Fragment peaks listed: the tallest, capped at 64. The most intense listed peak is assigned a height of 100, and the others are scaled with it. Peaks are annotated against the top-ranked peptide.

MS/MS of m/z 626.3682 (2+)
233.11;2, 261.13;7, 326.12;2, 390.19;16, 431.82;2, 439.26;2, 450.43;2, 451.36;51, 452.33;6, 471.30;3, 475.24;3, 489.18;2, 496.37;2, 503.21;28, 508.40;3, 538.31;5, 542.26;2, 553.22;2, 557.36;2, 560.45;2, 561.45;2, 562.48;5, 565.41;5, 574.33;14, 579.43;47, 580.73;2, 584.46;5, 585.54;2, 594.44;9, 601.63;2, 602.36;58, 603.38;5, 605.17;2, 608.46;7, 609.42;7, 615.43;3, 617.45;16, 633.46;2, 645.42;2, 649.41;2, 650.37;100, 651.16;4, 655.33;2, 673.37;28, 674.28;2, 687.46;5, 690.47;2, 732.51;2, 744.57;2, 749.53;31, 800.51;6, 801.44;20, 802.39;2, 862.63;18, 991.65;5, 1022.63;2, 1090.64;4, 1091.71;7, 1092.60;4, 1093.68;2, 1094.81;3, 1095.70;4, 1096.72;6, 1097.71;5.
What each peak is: 451.36 is y1 +K(+304.21), 579.43 is y2 +Q, 650.37 is y3 +A, 749.53 is y4 +V, 862.63 is y5 +L, 991.65 is y6 +E, 496.37 is y6(2+), 261.13 is b2 +M(+15.99)L, 390.19 is b3 +E, 503.21 is b4 +L, 602.36 is b5 +V, 673.37 is b6 +A, 801.44 is b7 +Q, 562.48 is y2-NH3, 732.51 is y4-NH3, 584.46 is b5-H2O, 655.33 is b6-H2O, 233.11 is a2, 475.24 is a4, 574.33 is a5, 645.42 is a6, 617.45 is precursor-H2O(2+), 452.33 is y1+i, 603.38 is b5+i, 674.28 is b6+i, 802.39 is b7+i
Likeliest peptide: M(+15.99)LELVAQK(+304.21)
Reliability: 99%
Mods: oxidation on M1 and a TMTpro tag on K8 | Formula: C49[13C]7H99N11[15N]2O16S | Calculated mass: 1250.7229 Da | Precursor mass error: -0.8 ppm | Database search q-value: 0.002 | From protein: UBX domain-containing protein 1 (UBXN1, Q04323) | Observed mass: 1250.722 Da | Order not shown by the fragments: M1-L2

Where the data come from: The sample derives from Homo sapiens. Conditions of this sample: strain: HEK293T; material: cell lysate, soluble fraction after heating; treatment: thermal gradient 42-62 °C (PISA); fraction: 3. Enzymatic digestion was performed using trypsin. Spectra were acquired by CID fragmentation; the instrument was Orbitrap Eclipse. Fragments were measured at unit resolution, so match them within 0.5 m/z.